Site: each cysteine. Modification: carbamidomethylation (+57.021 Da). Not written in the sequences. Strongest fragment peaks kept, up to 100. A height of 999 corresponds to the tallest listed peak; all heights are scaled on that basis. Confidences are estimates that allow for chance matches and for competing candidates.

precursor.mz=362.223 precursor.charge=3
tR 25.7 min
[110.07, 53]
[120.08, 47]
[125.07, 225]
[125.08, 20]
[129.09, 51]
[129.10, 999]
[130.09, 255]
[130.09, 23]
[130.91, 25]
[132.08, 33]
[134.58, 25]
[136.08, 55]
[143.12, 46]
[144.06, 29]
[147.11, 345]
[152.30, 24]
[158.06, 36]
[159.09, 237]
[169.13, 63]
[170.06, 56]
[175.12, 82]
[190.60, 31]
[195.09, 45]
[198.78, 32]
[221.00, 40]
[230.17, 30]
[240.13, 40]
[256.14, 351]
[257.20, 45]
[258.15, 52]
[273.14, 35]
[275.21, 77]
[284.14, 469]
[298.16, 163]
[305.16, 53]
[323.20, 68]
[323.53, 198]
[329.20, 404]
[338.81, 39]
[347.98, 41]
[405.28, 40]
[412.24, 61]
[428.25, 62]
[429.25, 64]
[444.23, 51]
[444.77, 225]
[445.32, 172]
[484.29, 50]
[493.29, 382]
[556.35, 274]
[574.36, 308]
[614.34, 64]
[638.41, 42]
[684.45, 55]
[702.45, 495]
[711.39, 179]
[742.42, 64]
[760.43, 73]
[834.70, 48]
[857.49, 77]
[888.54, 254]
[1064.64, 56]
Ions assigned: y(1)-H2O 129.10, y(6) 702.45, y(8) 3+ 329.20, y(8) 2+ 493.29, y(1) 147.11, y(5) 574.36, y(5)-H2O 556.35, y(1)-NH3 130.09, y(7) 888.54, imm. W 159.09, y(7) 2+ 444.77, PWKEGI internal 711.39, y(4) 445.32, y(2) 275.21, a(2) 169.13, KEGI internal 428.25, PWK internal 412.24, y(6)-H2O 684.45, WKE internal 444.23, y(8)-H2O 2+ 484.29, y(2)-H2O 257.20
Candidate: VPWKEGIKK (confidence 99%)
Formula: C52H85N13O12 | Monoisotopic mass: 1083.6441 Da | Explained intensity: 62% | Source protein: dTDP-D-glucose 4,6-dehydratase (TGDS, O95455) | Residues: 318-326 | Precursor neutral mass: 1083.647 Da | Residues the ladder does not order: G6-I7

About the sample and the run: Source species: Homo sapiens. Enzyme: trypsin. MS2 fragmentation method: HCD.